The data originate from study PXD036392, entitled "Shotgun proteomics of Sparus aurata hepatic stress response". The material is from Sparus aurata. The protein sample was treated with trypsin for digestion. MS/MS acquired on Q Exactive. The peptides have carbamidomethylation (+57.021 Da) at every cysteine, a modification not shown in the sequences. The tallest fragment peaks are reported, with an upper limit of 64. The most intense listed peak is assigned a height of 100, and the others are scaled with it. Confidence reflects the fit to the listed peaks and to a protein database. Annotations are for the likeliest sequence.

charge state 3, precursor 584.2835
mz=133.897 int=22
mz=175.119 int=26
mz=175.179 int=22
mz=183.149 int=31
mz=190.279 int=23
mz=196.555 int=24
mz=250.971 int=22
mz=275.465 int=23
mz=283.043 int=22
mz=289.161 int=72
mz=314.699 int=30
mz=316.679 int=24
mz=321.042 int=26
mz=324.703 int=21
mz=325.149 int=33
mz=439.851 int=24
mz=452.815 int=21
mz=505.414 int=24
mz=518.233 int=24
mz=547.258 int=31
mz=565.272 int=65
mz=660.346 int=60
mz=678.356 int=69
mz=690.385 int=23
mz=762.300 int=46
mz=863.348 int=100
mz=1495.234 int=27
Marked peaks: 175.12 [y1], 289.16 [y2], 518.23 [y4], 547.26 [b5-H2O], 565.27 [b5], 660.35 [b6-H2O], 678.36 [b6], 762.30 [y6], 863.35 [y7]
Proposed peptides:
  ELQHGIPITDENDNR 0.99
Molecular formula: C72H115N23O28 | Precursor error: +0.3 ppm | Cleavages seen: 7 of 14 | Protein: Sidoreflexin (SFXN1, A0A671U582) | Species: Sparus aurata | Precursor neutral mass: 1749.829 Da | Order not shown by the fragments: E1-G5, P7-I8, D10-E11, N12-D13